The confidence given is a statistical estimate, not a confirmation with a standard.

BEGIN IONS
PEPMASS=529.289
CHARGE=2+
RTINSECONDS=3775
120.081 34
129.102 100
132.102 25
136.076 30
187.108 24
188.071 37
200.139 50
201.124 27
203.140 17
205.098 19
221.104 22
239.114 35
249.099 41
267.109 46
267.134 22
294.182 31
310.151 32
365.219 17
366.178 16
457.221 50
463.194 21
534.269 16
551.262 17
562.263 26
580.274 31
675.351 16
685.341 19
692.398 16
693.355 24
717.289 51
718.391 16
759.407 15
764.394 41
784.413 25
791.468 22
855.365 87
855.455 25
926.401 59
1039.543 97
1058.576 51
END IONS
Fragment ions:
y2 +KF 294.182
y3 +A 365.219
y6 +DVI 692.398
y7 +V 791.468
b2 +EH 267.109
b3 +V 366.178
b5 +DV 580.274
b6 +I 693.355
b7 +A 764.394
b2-H2O 249.099
b4-H2O 463.194
b5-H2O 562.263
b6-H2O 675.351
a2 239.114
imm. F 120.081
Proposed peptide: EHVDVIAKF - 99%
Modified residues: none
Formula: C49H76N12O14
Matched intensity: 31%
Cleavages seen: 5 of 8
Species: Homo sapiens
Precursor neutral mass: 1056.563 Da

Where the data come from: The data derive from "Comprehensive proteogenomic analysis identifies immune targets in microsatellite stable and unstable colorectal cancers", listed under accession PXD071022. The sample was prepared from Homo sapiens. Sample conditions: material: primary tumor tissue (colon); clinical group: colorectal adenocarcinoma; extract: HLA class I peptides (W6/32 immunoprecipitation). The analysis was done without digesting the sample with a protease. Tandem mass spectra were obtained on Orbitrap Ascend.